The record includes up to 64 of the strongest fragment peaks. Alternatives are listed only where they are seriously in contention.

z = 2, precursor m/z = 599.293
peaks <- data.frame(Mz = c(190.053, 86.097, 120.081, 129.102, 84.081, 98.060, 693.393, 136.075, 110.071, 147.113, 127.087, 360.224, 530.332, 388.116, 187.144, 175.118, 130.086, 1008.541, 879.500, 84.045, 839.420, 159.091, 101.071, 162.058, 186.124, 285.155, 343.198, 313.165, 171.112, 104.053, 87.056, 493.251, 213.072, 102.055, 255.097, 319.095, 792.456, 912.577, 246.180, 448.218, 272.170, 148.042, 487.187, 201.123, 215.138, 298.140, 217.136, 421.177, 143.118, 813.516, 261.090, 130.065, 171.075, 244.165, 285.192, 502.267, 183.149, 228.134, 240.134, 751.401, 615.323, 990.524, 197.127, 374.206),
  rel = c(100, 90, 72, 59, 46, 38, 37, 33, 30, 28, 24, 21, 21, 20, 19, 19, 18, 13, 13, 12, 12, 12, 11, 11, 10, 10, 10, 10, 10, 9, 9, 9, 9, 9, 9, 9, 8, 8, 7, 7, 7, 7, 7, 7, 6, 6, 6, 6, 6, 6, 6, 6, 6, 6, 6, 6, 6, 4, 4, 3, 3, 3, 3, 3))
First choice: (+42.01)-M(+15.99)ESVYGINVK, very high
PTMs: acetylation on the N-terminus and oxidation on M1
Matched intensity: 62%
Backbone bonds with an ion: 8 of 9
Protein match: Hyaluronan/mRNA-binding protein domain-containing protein (DPMN_092745, A0A9D4R0C1)
Position in protein: 1-10
Species: Dreissena polymorpha
Annotation:
147.113 → y1+
246.180 → y2+
360.224 → y3+
530.332 → y5+
693.393 → y6+
792.456 → y7+
879.500 → y8+
1008.541 → y9+
190.053 → b1+
319.095 → b2+
129.102 → y1-H2O+
130.086 → y1-NH3+
343.198 → y3-NH3+
990.524 → y9-H2O+
255.097 → b2-CH4SO+
388.116 → b3-H2O+
487.187 → b4-H2O+
162.058 → a1+
143.118 → internal GI-CO
171.112 → internal GI
228.134 → internal IN
285.155 → internal GIN
448.218 → internal YGIN
84.045 → immonium E-H2O
84.081 → immonium K-NH3
86.097 → immonium L/I
87.056 → immonium N
102.055 → immonium E
104.053 → immonium M
136.075 → immonium Y

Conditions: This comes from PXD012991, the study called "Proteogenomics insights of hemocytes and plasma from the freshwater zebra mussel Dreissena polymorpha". Sample organism: Dreissena polymorpha. The digest was prepared with trypsin. Spectra were acquired on Q Exactive.